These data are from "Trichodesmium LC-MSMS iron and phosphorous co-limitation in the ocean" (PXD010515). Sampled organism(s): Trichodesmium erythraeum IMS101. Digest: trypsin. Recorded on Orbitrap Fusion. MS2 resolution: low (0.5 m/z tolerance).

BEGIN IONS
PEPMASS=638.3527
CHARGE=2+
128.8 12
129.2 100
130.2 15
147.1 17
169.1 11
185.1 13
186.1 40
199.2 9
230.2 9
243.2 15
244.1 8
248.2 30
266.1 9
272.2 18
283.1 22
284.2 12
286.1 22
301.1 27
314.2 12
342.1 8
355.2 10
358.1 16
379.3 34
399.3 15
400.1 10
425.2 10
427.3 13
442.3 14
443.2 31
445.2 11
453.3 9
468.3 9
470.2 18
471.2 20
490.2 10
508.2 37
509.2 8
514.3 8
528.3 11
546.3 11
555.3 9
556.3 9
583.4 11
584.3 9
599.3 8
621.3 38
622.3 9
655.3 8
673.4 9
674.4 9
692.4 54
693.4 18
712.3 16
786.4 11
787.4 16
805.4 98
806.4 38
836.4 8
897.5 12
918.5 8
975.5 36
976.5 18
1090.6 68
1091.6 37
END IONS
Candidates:
  GKDGILALEMTK [99%]
Mods: none
Theoretical neutral mass: 1274.6904 Da
Mass error: +0.3 ppm
Bonds covered: 10 of 11
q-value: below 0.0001
Protein: 5-methyltetrahydropteroyltriglutamate--homocysteine methyltransferase (metE, Q117R7)
Position in protein: 99-110
Measured neutral mass: 1274.691 Da
Order not shown by the fragments: G1-K2
Labelled peaks: {"147.1": "y1", "248.2": "y2", "379.3": "y3", "508.2": "y4", "621.3": "y5", "692.4": "y6", "805.4": "y7", "918.5": "y8", "975.5": "y9", "1090.6": "y10", "186.1": "b2", "301.1": "b3", "358.1": "b4", "471.2": "b5", "655.3": "b7", "897.5": "b9", "129.2": "y1-H2O", "230.2": "y2-H2O", "490.2": "y4-H2O", "787.4": "y7-H2O", "169.1": "b2-NH3", "283.1": "b3-H2O", "453.3": "b5-H2O", "443.2": "a5", "509.2": "y4 iso1", "622.3": "y5 iso1", "693.4": "y6 iso1", "806.4": "y7 iso1", "976.5": "y9 iso1", "1091.6": "y10 iso1"}